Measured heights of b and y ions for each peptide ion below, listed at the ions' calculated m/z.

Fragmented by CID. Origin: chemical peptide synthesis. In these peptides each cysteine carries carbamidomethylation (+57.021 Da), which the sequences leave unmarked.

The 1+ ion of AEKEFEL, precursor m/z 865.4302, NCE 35
329.182(80) <b3>
458.225(400) <b4>
537.255(20) <y4>
605.293(560) <b5>
665.350(440) <y5>
734.336(1000) <b6>
794.393(40) <y6>

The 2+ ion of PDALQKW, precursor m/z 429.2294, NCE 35
205.097(580) <y1>
213.087(670) <b2>
284.124(510) <b3>
327.184(30) <b6++>
333.192(360) <y2>
380.703(20) <y6++>
397.208(330) <b4>
461.251(280) <y3>
525.267(510) <b5>
574.335(320) <y4>
645.372(1000) <y5>
653.362(910) <b6>
760.399(550) <y6>

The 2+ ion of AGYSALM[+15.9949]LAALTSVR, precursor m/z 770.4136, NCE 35
274.187(70) <y2>
292.129(10) <b3>
361.219(390) <y3>
379.161(90) <b4>
450.198(70) <b5>
462.267(950) <y4>
489.276(20) <y9++>
545.818(110) <y10++>
563.282(130) <b6>
575.351(670) <y5>
624.853(40) <y12++>
646.388(1000) <y6>
706.384(160) <y13++>
710.318(190) <b7>
717.425(740) <y7>
734.895(80) <y14++>
823.402(320) <b8>
830.509(570) <y8>
894.439(540) <b9>
965.476(510) <b10>
977.545(570) <y9>
1078.560(650) <b11>
1090.629(430) <y10>
1161.666(320) <y11>
1179.608(390) <b12>
1248.698(130) <y12>
1266.640(50) <b13>
1365.708(30) <b14>